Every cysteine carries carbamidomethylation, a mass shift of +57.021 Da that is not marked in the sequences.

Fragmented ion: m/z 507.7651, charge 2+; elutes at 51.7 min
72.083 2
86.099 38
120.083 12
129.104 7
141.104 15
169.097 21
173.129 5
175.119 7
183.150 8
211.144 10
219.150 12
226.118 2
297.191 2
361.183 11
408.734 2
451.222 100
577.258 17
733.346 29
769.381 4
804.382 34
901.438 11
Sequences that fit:
1. IPAGVTDGER	0.99
Modified residues: none; Cleavages seen: 6 of 9; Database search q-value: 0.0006; From protein: Curved DNA-binding protein (cbpA, Q88DH7); Protein positions: 178-187; Residues whose order the peaks leave open: G4-V5, T6-D7, G8-E9
Identified fragments: imm. V 72.08; internal PA 169.10; y1 175.12; a2 183.15; b2 211.14; internal PAG 226.12; y3 361.18; y9++ 451.22; y5 577.26; y7 733.35; y8 804.38; y9 901.44

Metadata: Taxonomy: Pseudomonas putida KT2440. The sample: strain: PaW85 (KT2440 isogenic); material: whole cells; genotype: rluA deletion; medium: M9 glucose + casamino acids; time: mid-log phase. Proteins were digested with trypsin. Instrument for these spectra: LTQ Orbitrap XL.